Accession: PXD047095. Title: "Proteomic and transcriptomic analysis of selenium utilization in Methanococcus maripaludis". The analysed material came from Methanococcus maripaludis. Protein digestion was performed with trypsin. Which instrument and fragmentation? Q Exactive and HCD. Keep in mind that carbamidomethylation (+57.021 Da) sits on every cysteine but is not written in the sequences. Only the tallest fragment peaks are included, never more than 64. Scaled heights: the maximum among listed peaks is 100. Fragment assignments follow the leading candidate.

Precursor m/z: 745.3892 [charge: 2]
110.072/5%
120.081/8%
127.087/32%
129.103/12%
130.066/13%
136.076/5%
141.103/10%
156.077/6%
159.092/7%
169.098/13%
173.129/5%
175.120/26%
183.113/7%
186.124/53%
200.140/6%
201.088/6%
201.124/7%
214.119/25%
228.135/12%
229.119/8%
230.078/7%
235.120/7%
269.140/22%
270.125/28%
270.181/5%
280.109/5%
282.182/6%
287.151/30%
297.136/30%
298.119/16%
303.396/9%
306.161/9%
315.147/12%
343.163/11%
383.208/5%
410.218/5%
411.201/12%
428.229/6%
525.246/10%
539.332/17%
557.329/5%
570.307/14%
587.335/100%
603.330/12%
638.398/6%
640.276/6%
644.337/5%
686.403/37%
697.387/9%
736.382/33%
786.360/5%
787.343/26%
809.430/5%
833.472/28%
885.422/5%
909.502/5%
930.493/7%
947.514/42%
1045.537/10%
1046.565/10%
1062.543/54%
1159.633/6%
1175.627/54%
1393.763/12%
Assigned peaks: y(1) +R = 175.120, y(2) +M = 306.161, y(5) +PAI = 587.335, y(6) +V = 686.403, y(7) +F = 833.472, y(8) +N = 947.514, y(9) +D = 1062.543, y(10) +L = 1175.627, b(2) +QW = 315.147, b(3) +L = 428.229, y(5)-NH3 = 570.307, y(8)-NH3 = 930.493, b(2)-H2O = 297.136, b(2)-NH3 = 298.119, b(3)-H2O = 410.218, b(3)-NH3 = 411.201, b(4)-H2O = 525.246, b(5)-NH3 = 640.276, b(6)-H2O = 786.360, b(6)-NH3 = 787.343, b(7)-H2O = 885.422, a(2) = 287.151, precursor-H2O^2 = 736.382, int. PA-CO = 141.103, int. PA = 169.098, int. LD-CO = 201.124, int. LD = 229.119, int. DN = 230.078, int. PAI = 282.182, int. LDN = 343.163, immonium F = 120.081, immonium W = 159.092
Possible identities: {"QWLDNFVPAIMR": "99%"}
Molecular formula: C69H104N18O17S
Calculated monoisotopic mass: 1488.7548 Da
Mass error: +6.1 ppm
Matched intensity: 63%
Bond coverage: 8 of 11
Source protein: Probable GTP-binding protein EngB (engB, Q6LXQ9)
Protein positions: 195-206
Neutral mass: 1488.764 Da